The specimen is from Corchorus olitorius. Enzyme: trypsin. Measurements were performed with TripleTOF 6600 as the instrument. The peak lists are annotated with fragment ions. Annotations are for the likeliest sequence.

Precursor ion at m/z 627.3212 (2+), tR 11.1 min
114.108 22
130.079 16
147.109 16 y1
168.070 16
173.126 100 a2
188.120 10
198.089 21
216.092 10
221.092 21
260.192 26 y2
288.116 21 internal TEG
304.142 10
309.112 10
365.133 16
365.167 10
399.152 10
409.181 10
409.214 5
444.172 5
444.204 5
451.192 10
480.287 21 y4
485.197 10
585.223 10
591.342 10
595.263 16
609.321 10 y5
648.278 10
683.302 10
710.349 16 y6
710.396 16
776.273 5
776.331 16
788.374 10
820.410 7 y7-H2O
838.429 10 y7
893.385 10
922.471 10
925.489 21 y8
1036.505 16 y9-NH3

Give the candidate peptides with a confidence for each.
SIQSQTEGYLK
Chance of being right: 99%
Other possibilities: none

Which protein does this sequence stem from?
23 kDa jasmonate-induced protein-like protein (COLO4_10462, A0A1R3K8F3), residues 42 to 52.

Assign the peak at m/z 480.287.
The peak at m/z 480.287 belongs to y4, i.e. the last 4 residues (GYLK), charge 1+.

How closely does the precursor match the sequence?
The expected m/z is 627.3222, making the error -1.7 ppm.